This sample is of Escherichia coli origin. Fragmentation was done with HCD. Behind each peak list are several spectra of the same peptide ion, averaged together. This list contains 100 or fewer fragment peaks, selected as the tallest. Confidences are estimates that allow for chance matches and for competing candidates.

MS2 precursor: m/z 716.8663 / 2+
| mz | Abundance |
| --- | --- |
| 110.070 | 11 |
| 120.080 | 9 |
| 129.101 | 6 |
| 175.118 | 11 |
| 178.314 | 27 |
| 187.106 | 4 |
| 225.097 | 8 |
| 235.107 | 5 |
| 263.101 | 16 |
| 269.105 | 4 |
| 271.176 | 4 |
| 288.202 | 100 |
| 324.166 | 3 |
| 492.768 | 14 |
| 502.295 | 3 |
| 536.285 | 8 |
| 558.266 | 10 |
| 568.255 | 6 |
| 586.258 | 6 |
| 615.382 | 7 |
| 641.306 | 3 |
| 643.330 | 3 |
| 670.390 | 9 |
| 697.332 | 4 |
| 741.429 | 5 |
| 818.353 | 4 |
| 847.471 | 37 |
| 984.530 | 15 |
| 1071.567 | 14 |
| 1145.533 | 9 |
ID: FDVSHMTIVDLR
ID confidence: high
From protein: Aminomethyltransferase (gcvT, P27248)
Protein positions: 47-58
Order taken from the database: M6-T7, V9-D10
Fragment annotation: imm H 110.070; imm F 120.080; y1 175.118; internal VS 187.106; internal SH 225.097; a2 235.107; b2 263.101; internal HM 269.105; y2-NH3 271.176; y2 288.202; internal VSH 324.166; y8 2+ 492.768; y4 502.295; y9 2+ 536.285; a5 558.266; b5-H2O 568.255; b5 586.258; y5 615.382; y11 2+ 643.330; b7 818.353; y7 847.471; y8 984.530; y9 1071.567; b10 1145.533